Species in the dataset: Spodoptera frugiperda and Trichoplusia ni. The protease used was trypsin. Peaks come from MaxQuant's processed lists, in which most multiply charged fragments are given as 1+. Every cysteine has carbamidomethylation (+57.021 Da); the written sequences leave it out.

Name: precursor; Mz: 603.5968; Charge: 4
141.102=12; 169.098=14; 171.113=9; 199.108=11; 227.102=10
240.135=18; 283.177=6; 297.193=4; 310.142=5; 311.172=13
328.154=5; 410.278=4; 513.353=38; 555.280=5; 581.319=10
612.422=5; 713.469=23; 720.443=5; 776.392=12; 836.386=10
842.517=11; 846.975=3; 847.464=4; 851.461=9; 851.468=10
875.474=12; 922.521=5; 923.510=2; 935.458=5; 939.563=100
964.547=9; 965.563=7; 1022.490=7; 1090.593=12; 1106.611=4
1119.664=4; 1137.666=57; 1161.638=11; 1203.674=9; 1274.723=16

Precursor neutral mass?
The m/z less the proton mass (1.00728), all multiplied by 4, is 2410.358 Da.

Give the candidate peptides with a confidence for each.
APAAPAKLPTGDAIPTPETVPLRK
P(correct): 99%

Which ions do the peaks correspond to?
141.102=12 a2; 169.098=14 b2; 171.113=9 int PT-CO; 199.108=11 int PT; 227.102=10 int PE
240.135=18 b3; 283.177=6 a4; 297.193=4 int PAK; 310.142=5 int TPE-H2O; 311.172=13 b4
328.154=5 int TPE; 410.278=4 int PAKL; 513.353=38 y4; 555.280=5 int PTGDAI; 581.319=10 b13++
612.422=5 y5; 713.469=23 y6; 720.443=5 b8; 776.392=12 ?; 836.386=10 ?
842.517=11 y7; 846.975=3 ?; 847.464=4 ?; 851.461=9 ?; 851.468=10 ?
875.474=12 ?; 922.521=5 ?; 923.510=2 ?; 935.458=5 ?; 939.563=100 y8
964.547=9 ?; 965.563=7 ?; 1022.490=7 ?; 1090.593=12 b12; 1106.611=4 ?
1119.664=4 y10-H2O; 1137.666=57 y10; 1161.638=11 b13; 1203.674=9 ?; 1274.723=16 b14

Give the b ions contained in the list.
b2, b3, b4, b8, b12, b13 and b14.

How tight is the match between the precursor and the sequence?
The calculated m/z equals 603.5969; accordingly, the error equals -0.1 ppm.

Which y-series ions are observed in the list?
y4, y5, y6, y7, y8 and y10.

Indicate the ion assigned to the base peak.
Peak m/z 939.563 -> y8: the last 8 residues (PETVPLRK), charge 1+.